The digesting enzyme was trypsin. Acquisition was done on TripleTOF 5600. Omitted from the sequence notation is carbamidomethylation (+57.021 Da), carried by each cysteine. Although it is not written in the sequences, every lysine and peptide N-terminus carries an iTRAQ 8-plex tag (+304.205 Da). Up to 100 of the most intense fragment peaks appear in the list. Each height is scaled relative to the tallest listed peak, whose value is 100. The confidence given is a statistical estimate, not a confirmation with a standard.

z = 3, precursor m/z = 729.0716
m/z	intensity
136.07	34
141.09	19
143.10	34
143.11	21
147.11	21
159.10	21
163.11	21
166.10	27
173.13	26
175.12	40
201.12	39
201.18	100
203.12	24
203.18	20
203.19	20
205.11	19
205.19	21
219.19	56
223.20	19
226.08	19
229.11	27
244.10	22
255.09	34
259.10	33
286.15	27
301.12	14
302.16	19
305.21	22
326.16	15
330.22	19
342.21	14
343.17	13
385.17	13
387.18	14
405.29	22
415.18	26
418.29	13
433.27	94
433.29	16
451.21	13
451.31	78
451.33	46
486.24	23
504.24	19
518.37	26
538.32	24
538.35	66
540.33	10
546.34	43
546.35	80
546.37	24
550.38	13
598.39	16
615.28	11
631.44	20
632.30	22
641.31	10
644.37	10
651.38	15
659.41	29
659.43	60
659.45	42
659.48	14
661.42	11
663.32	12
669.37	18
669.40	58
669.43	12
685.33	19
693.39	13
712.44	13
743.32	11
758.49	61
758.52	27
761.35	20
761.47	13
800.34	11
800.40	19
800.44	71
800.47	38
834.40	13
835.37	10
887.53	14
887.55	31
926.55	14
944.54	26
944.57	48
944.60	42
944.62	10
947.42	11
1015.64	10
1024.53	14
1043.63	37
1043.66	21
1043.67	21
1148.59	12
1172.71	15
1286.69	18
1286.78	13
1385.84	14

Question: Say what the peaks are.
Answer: 538.35 [y2+ +SK] | 669.40 [y3+ +M] | 800.44 [y4+ +M] | 433.27 [b1+ +Q] | 546.35 [b2+ +I] | 659.43 [b3+ +L] | 758.52 [b4+ +V] | 887.55 [b5+ +E] | 944.57 [b6+ +G] | 1043.63 [b7+ +V] | 651.38 [y3-H2O+] | 926.55 [b6-H2O+] | 518.37 [a2+] | 631.44 [a3+] | 1015.64 [a7+] | 415.18 [int EGVE]

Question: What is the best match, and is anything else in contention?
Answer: QILVEGVENVMMSK (high)

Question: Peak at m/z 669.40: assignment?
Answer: m/z 669.40 is assigned as y3+, that is, the last 3 residues (MSK), charge 1+.

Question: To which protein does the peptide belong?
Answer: Suppressor of forked domain-containing protein (Ahy_A06g027801, A0A445CPT5), residues 704 to 717; it is shared, with other genes numbering 1.